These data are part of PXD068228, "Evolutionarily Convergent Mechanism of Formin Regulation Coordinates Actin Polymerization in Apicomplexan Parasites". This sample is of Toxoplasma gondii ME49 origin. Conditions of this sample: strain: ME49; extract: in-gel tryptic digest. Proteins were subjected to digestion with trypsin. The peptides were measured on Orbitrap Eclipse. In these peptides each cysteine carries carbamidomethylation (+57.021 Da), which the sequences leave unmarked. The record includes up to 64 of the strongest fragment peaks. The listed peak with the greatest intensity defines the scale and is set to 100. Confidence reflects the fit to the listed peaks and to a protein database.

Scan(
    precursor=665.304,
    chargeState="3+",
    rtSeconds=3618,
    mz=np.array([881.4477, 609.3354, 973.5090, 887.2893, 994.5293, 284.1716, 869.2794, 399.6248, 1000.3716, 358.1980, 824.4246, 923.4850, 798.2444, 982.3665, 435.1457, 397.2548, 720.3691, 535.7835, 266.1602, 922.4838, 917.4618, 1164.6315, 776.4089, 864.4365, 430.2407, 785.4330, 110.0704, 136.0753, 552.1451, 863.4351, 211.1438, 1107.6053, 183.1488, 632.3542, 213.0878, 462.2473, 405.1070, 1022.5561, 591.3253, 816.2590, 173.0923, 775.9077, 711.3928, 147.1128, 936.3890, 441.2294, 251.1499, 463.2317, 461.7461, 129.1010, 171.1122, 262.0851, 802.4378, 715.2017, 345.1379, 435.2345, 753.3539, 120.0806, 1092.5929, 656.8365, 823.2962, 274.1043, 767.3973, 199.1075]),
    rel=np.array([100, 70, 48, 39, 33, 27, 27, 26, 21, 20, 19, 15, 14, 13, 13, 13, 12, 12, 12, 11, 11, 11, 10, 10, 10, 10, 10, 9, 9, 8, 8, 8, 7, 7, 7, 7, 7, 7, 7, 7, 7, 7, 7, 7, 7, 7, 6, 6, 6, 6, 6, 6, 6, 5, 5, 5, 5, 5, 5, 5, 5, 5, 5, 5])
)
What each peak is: 147.11 (y1 +K), 284.17 (y2 +H), 397.25 (y3 +I), 609.34 (y5 +PD), 824.42 (y7 +SQ), 881.45 (y8 +G), 441.23 (y8 2+), 994.53 (y9 +I), 1107.61 (y10 +L), 405.11 (b3 +CED), 552.15 (b4 +M(ox)), 715.20 (b5 +Y), 816.26 (b6 +T), 887.29 (b7 +A), 1000.37 (b8 +L), 129.10 (y1-H2O), 266.16 (y2-H2O), 591.33 (y5-H2O), 720.37 (y6-NH3), 863.44 (y8-H2O), 798.24 (b6-H2O), 823.30 (b7-CH4SO), 869.28 (b7-H2O), 982.37 (b8-H2O), 262.09 (a2), 171.11 (internal IG), 213.09 (internal PD), 251.15 (internal IH), 463.23 (internal PDIH), 110.07 (imm(H)), 136.08 (imm(Y))
Possible peptides: {"CEDM(ox)YTALIGSQPDIHK": 0.99}
Monoisotopic mass: 1992.8921 Da
Matched intensity: 62%
Bonds covered: 12 of 16
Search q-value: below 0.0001
Protein match: Rhoptry neck protein RON3 (RON3, S8EX30)
Position in protein: 1796-1812
Probably co-isolated: ATGDVESAVAAVHANVAPGTR/3 at m/z 665.01, with 173.09 (b2), 345.14 (b4), 430.24 (y4), 922.48 (y9), 1092.59 (y11)